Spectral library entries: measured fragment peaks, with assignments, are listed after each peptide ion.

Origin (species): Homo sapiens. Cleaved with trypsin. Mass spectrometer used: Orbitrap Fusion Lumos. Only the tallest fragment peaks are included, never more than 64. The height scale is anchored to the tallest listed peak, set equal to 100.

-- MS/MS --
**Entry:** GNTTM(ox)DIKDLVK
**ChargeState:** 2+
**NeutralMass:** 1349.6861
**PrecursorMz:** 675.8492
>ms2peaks
1204.589,8.50% b11
1187.561,5.98% b11-NH3
1179.626,10.22% y10
1141.603,6.86%
1105.515,19.62% b10
1078.573,26.39% y9
1041.520,7.25% b10-CH4SO
1014.576,18.12% y9-CH4SO
992.431,17.51% b9
977.528,25.09% y8
914.533,10.32%
913.544,18.08%
831.491,12.84%
830.498,33.50% y7
735.325,6.21%
732.291,6.29% b7-NH3
715.468,20.66% y6
667.345,32.24% p-NH3 2+
666.847,15.70% p-H2O 2+
658.336,16.01%
649.828,6.11%
647.335,8.77% y11 2+
643.851,43.29% p-CH4SO 2+
635.836,9.55%
635.343,14.22%
634.847,7.78%
626.329,9.42%
625.836,6.23%
617.336,6.63%
602.387,24.67% y5
590.320,35.69% y10 2+
581.310,11.85% y10-H2O 2+
559.305,6.29%
558.315,14.26% y10-CH4SO 2+
539.791,26.64% y9 2+
539.269,7.89%
507.793,7.28% y9-CH4SO 2+
489.273,9.34% y8 2+
474.289,17.11% y4
456.281,7.64% y4-H2O
364.117,7.13% int TM(ox)D
359.266,24.74% y3
356.155,16.34% b4-H2O
338.145,14.45%
311.134,6.89%
273.119,22.83% b3
255.108,13.80% b3-H2O
246.181,34.56% y2
245.124,6.37% a3
227.112,8.76%
216.098,20.72% int NT
187.107,8.39%
185.091,7.36%
178.052,6.01%
172.071,46.30% b2
155.044,9.36% b2-NH3
147.113,100.00% y1
136.075,6.10%
130.086,39.94% y1-NH3
129.102,45.91% y1-H2O
127.049,9.11%
110.071,5.82%
105.065,8.82%
101.070,9.28%
Estimated confidence: very strong, 99%

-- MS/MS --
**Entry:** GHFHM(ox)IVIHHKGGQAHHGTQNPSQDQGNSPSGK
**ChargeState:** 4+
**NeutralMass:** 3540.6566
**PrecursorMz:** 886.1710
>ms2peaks
1601.690,13.78% y16
1201.536,47.47% y12
1171.059,12.34% b21 2+
1160.024,21.33%
1159.042,18.79% y23 2+
1117.521,18.50%
1116.870,13.30%
1116.520,11.35% y31 3+
1095.500,52.88% y22 2+ 13C
1094.990,32.70% y22 2+
1088.537,21.14% b9
1067.504,12.31% y30 3+
1047.173,16.86%
1046.823,26.58%
1046.513,30.16%
1022.479,12.44%
1017.465,12.06% y10
951.482,13.16% b8
902.440,26.65% b16 2+
889.394,21.59% y9
882.643,22.20%
882.411,34.33%
882.172,36.05%
881.929,23.26% p-NH3 4+
880.391,24.02%
877.913,32.49%
877.661,27.35%
877.430,36.19%
874.390,25.07%
870.672,38.79% p-CH4SO 4+ 13C2
870.414,57.30% p-CH4SO 4+ 13C
870.169,24.77% p-CH4SO 4+
869.882,13.02% y17 2+
866.179,17.63%
864.402,11.54% y25 3+
861.907,13.45%
861.659,11.93%
838.396,16.57% b7
818.710,15.17% y24 3+
781.384,33.60% b21 3+ 13C
781.043,17.97% b21 3+
775.380,12.80%
774.393,32.58%
760.050,14.06%
757.353,11.78% y8-NH3
739.346,13.28% b6
716.359,11.99%
677.349,21.00% b11 2+
646.320,16.33% y7
613.304,11.68% b10 2+
601.273,13.77% y12 2+
475.251,26.91% y5
451.216,15.14%
388.218,62.23% y4
342.155,52.14% b3
324.144,14.99% b3-H2O
285.134,12.41% int HF
266.159,13.30% int HK
204.135,17.91% y2
195.087,100.00% b2
178.061,22.19%
167.092,22.28% a2
129.101,14.95% y1-H2O
110.071,56.19% H immonium
Estimated confidence: very strong, 99%

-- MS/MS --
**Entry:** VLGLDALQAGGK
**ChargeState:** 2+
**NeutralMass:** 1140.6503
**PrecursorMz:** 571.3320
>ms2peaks
1042.587,9.08% y11
929.503,100.00% y10
873.469,3.19%
872.481,8.74% y9
759.398,44.19% y8
758.410,3.40%
703.385,23.43%
687.383,9.49%
686.361,11.98%
644.372,15.98% y7
575.330,62.26%
573.335,14.09% y6
529.275,5.73%
521.798,3.92% y11 2+
460.249,10.13% y5
459.267,5.02%
428.261,72.46%
428.198,4.49%
401.287,4.39%
399.225,3.71% int LGLD
383.157,9.27%
382.206,22.35%
357.175,3.56% int GLDA
355.271,6.61%
343.192,9.76%
332.193,14.82% y4
311.173,4.11%
304.018,16.64%
286.141,4.52% int GLD
271.176,18.60%
270.180,28.88% b3
268.130,3.20%
261.155,8.70% y3
254.150,31.98%
252.035,5.83%
251.051,7.46%
242.148,9.17% int LQ
240.135,5.65%
232.140,7.11%
226.155,25.24%
214.634,5.19%
213.159,37.77% b2
210.025,21.73%
185.164,80.62% a2
178.361,5.38%
178.053,17.11%
175.119,10.16%
173.129,3.77%
171.113,6.37% int LG
166.085,3.19%
160.042,12.78%
154.122,4.66%
147.112,4.08% y1
143.117,5.37% int LG-CO
142.032,7.60%
141.066,9.50%
136.112,12.01%
136.075,5.12%
129.102,5.37% y1-H2O
122.081,5.90%
120.080,4.56%
119.086,11.85%
115.021,3.10%
101.071,8.45% Q immonium
Estimated confidence: very strong, 99%